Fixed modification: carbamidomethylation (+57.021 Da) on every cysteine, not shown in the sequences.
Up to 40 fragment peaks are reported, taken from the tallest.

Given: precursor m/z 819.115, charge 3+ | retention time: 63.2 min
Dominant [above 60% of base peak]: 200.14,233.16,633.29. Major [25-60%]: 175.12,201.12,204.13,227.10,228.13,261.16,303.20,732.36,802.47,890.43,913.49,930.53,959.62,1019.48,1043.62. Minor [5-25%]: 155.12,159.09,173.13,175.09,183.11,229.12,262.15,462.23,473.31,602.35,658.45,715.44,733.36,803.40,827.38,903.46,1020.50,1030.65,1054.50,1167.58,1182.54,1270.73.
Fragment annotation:
204.13  y_2+ +GK
303.20  y_3+ +V
473.31  y_5+ +GI
602.35  y_6+ +E
715.44  y_7+ +L
802.47  y_8+ +S
930.53  y_9+ +Q
1043.62  y_10+ +L
1270.73  y_12+ +NL
228.13  b_2+ +NI
913.49  y_9-NH3+
1054.50  b_10-H2O+
1167.58  b_11-H2O+
200.14  a_2+
173.13  SL-CO internal
183.11  SL-H2O internal
201.12  SL internal
229.12  DL internal
159.09  immonium W
Top hit: NIW[Oxidation]ANDLAASLNLLQSLEGIVGK
Chance of being right: 0.35
Measured neutral mass: 2454.323 Da

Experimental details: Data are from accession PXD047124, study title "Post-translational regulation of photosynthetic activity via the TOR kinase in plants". Organism: Nicotiana benthamiana. The study asks how TOR kinase regulates the chloroplast ppGpp synthase RSH3. Proteomic runs in Nicotiana benthamiana leaves test proximity labelling of proteins by TurboID-LST8 against a TurboID-YFP control (with or without co-expressed RSH3-GFP, 30 min or 2 h biotin). They also map phosphosites on immunoprecipitated RSH3 N-terminal region-GFP after TOR inhibition with AZD-8055 or a mock control. Experimental condition: material: leaf; treatment: biotin labelling; time: 30 min; extract: streptavidin enrichment of biotinylated proteins. The sample was digested using trypsin. Fragmentation: HCD; instrument: Q Exactive.